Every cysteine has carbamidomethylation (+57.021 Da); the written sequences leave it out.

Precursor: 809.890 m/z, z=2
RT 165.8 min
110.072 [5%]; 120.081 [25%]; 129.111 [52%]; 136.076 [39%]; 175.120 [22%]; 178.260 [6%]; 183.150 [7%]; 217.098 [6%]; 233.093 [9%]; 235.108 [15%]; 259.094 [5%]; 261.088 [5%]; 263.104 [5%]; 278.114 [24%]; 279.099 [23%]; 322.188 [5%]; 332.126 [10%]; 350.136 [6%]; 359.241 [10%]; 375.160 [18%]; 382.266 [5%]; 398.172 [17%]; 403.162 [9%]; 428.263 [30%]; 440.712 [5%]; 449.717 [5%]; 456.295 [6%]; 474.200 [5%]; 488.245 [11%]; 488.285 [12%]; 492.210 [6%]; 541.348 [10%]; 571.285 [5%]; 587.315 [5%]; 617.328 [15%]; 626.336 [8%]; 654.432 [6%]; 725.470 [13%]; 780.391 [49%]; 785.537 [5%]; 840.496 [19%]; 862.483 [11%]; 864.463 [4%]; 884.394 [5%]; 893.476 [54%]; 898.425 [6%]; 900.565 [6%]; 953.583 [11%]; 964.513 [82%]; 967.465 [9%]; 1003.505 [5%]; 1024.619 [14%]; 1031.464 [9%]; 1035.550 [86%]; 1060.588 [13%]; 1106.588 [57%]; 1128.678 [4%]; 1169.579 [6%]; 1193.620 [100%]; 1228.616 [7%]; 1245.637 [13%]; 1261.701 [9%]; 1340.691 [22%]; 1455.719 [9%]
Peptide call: YN[Deamidated]FSAAALYEEAIR - firm, 98%
Mods: deamidation on N2
Molecular formula: C74H107N17O24
Theoretical neutral mass: 1617.7675 Da
Share of listed intensity explained: 62%
Bond coverage: 12 of 13
Protein: Phosphoenolpyruvate carboxykinase (ATP) (pckA, Q2KE66)
Taxon: Rhizobium etli
Observed mass: 1617.765 Da
Residues whose order the peaks leave open: A12-I13
Annotation: 120.081 F immonium, 136.076 Y immonium, 175.120 y1, 217.098 int(FS-H2O), 235.108 int(FS), 259.094 int(EE), 261.088 b2-H2O, 263.104 int(N[Deamidated]F), 279.099 b2, 332.126 int(N[Deamidated]FS-H2O), 350.136 int(N[Deamidated]FS), 359.241 y3, 398.172 a3, 488.285 y4, 617.328 y5, 780.391 y6, 893.476 y7, 964.513 y8, 1035.550 y9, 1106.588 y10, 1193.620 y11, 1340.691 y12, 1455.719 y13

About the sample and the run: Sample from Rhizobium etli CFN 42. The sample: strain: CFN42; material: free-living cells; setting: free-living culture; time: 6 h growth; medium: minimal medium with ammonium chloride and succinate. Digested with trypsin. Fragmentation: HCD; instrument: LTQ.